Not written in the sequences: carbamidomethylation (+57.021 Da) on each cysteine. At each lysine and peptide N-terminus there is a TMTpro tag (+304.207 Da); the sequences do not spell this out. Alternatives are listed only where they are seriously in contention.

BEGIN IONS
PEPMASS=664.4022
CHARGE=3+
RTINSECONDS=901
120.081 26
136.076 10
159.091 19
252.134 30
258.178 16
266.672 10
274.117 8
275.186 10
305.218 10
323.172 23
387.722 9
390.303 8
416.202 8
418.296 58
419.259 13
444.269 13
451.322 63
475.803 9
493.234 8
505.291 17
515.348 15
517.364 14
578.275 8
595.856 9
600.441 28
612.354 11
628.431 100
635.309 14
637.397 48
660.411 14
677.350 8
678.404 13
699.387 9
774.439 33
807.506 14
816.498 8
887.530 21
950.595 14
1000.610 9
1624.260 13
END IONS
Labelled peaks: 628.431 = b3; 451.322 = y1; 418.296 = b1; 637.397 = y2; 252.134 = internal-PPG; 600.441 = a3; 120.081 = imm F; 323.172 = internal-PPGA; 159.091 = imm W; 515.348 = b2; 807.506 = y4; 950.595 = b7; 390.303 = a1
Putative IDs: {"LPLPPGAFSGLWK": 0.99}
Theoretical neutral mass: 1990.1901 Da
Error: -2.7 ppm
Backbone bonds with an ion: 7 of 12
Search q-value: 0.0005
Species: Homo sapiens
Measured neutral mass: 1990.185 Da
Order not shown by the fragments: P4-A7, F8-S9, G10-L11

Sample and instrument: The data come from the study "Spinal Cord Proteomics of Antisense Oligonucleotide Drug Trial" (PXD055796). Biological source: Homo sapiens. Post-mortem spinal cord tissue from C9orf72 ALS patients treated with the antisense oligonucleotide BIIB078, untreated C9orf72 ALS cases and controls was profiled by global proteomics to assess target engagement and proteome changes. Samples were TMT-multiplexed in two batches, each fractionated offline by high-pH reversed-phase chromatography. Sample details: run type: fraction series; material: spinal cord tissue; extract: high-pH reversed-phase peptide fraction; fraction: 60. Cleavage enzyme: trypsin. Instrument used: Orbitrap Astral. Fragmentation used: HCD.